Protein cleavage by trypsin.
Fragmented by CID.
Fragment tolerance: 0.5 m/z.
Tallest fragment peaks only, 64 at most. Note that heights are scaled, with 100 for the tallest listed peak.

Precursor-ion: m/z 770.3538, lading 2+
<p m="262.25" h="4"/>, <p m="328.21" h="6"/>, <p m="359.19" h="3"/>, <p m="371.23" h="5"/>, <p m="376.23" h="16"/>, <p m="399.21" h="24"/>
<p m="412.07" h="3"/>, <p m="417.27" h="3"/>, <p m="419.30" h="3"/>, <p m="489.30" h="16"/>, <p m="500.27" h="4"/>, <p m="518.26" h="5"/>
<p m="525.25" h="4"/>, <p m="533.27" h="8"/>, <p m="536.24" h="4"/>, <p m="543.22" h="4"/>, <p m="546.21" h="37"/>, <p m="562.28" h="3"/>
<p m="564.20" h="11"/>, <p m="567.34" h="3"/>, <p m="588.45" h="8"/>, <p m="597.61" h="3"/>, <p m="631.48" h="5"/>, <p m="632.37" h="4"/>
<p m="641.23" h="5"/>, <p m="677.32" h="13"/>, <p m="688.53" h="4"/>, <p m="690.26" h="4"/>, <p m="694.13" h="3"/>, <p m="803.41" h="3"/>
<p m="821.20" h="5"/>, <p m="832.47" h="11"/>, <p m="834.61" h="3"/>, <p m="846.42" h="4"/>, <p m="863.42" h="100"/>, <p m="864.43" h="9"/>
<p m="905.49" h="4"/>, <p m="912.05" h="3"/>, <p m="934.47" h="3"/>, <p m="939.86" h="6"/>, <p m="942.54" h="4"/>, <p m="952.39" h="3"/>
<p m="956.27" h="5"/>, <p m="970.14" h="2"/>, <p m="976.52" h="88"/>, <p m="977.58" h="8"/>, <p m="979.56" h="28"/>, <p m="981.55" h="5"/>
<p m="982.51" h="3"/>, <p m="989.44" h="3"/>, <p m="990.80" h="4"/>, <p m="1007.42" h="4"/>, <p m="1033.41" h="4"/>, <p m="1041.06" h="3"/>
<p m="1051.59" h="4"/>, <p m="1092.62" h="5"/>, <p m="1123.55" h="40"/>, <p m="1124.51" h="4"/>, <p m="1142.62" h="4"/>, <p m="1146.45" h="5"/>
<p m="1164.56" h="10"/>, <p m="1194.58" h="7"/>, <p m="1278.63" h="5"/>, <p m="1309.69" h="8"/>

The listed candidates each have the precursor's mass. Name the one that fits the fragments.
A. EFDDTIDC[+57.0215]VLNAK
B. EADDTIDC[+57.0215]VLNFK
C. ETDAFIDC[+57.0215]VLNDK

Answer: C

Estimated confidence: 0.99
Explained peaks:
y2	262.25
b3-18	328.21
y3-17	359.19
y3	376.23
b4-18	399.21
b4	417.27
y4	489.30
a5	536.24
b5-18	546.21
y9^2	562.28
b5	564.20
y5	588.45
b6	677.32
y7-17	846.42
y7	863.42
y7 isotope	864.43
b8-18	934.47
b8	952.39
y8	976.52
y8 isotope	977.58
b9-18	1033.41
b9	1051.59
y9	1123.55
y9 isotope	1124.51
b10-18	1146.45
b10	1164.56
y10	1194.58
b11	1278.63
y11	1309.69